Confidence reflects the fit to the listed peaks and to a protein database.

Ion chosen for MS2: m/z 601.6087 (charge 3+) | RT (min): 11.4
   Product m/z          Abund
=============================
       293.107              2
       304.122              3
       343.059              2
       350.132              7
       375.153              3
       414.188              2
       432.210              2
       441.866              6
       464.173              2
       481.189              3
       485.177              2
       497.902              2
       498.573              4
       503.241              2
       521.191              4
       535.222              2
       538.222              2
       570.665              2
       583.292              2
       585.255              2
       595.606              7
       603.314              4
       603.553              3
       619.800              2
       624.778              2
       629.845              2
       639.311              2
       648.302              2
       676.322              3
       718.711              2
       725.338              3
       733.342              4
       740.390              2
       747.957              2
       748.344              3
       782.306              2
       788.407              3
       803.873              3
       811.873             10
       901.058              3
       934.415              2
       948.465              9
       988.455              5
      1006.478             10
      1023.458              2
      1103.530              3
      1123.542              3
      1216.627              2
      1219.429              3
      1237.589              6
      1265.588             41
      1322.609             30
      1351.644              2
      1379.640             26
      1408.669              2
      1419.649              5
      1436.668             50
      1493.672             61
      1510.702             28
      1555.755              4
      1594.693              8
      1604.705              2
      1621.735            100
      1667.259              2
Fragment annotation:
| m/z | ion |
|---|---|
| 538.22 | y6 |
| 948.47 | b10 |
| 503.24 | b11++ +G |
| 1265.59 | b13 +PY |
| 1322.61 | b14 +G |
| 1379.64 | b15 +G |
| 1436.67 | b16 +G |
| 1493.67 | b17 +G |
| 1621.74 | b18 +Q |
| 293.11 | y2-NH3 |
| 350.13 | y3-NH3 |
| 464.17 | y5-NH3 |
| 521.19 | y6-NH3 |
| 988.46 | b11-NH3 |
| 624.78 | b13-NH3++ |
| 1604.71 | b18-NH3 |
| 1237.59 | a13 |
| 1351.64 | a15 |
| 1408.67 | a16 |
| 595.61 | prec-H2O+++ |
Possible sequences:
  KGGNFGGRSSGPYGGGGQY | 90%
PTMs: none
Monoisotopic mass: 1801.8132 Da
Precursor neutral mass: 1801.804 Da
Residues whose order the peaks leave open: K1-S10, P12-Y13

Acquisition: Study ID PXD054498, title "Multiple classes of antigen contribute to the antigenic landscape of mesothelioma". Organism(s): Homo sapiens. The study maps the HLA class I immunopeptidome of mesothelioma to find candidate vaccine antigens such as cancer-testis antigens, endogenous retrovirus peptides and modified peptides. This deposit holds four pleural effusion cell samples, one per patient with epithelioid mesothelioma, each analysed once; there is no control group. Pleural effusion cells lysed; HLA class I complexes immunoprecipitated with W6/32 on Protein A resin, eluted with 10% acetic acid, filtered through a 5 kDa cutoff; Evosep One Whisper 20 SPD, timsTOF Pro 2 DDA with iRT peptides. Conditions of this sample: material: pleural effusion cells; clinical group: epithelioid malignant pleural mesothelioma; extract: HLA class I peptides (W6/32 immunoprecipitation). Enzyme: none (no digestion step). Spectrometer: Bruker Daltonics timsTOF series.